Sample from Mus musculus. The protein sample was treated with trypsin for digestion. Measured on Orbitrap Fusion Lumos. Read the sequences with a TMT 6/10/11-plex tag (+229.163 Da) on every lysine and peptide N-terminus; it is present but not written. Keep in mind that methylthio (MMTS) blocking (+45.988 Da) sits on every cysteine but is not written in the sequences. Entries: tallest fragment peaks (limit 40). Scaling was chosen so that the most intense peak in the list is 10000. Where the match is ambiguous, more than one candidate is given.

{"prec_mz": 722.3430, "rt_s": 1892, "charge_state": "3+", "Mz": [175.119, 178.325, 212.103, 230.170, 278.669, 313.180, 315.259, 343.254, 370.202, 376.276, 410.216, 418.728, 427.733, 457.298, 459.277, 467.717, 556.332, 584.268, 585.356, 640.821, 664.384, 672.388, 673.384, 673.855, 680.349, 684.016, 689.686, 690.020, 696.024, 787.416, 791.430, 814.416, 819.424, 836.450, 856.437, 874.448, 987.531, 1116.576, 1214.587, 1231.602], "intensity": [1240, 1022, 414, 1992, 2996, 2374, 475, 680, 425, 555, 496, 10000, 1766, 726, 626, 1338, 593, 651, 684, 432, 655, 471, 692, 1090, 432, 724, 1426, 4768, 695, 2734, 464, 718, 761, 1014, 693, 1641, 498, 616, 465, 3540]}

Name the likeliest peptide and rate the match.
LNQSDSIEDPNS[Phospho]PAGRR, 99%

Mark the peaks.
175.119 is y1, 212.103 is internal-PN, 230.170 is tag ion, 278.669 is y5^2, 313.180 is y6-H3PO4^2, 315.259 is a1, 343.254 is b1, 370.202 is y7-H3PO4^2, 418.728 is y8-H3PO4^2, 457.298 is b2, 459.277 is y4, 467.717 is y8^2, 556.332 is y5, 585.356 is b3, 640.821 is y12-H3PO4^2, 672.388 is b4, 689.686 is precursor-H3PO4^3, 787.416 is b5, 836.450 is y8-H3PO4, 856.437 is b6-H2O, 874.448 is b6, 987.531 is b7, 1116.576 is b8, 1231.602 is b9

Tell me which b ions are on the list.
b1, b2, b3, b4, b5, b6, b7, b8 and b9.

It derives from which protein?
Protein Hook homolog 3 (Hook3, Q8BUK6), residues 227 to 243.

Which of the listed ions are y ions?
y1, y4, y5 and y8.

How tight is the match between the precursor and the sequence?
The computed m/z is 722.3444; the error is therefore -1.9 ppm.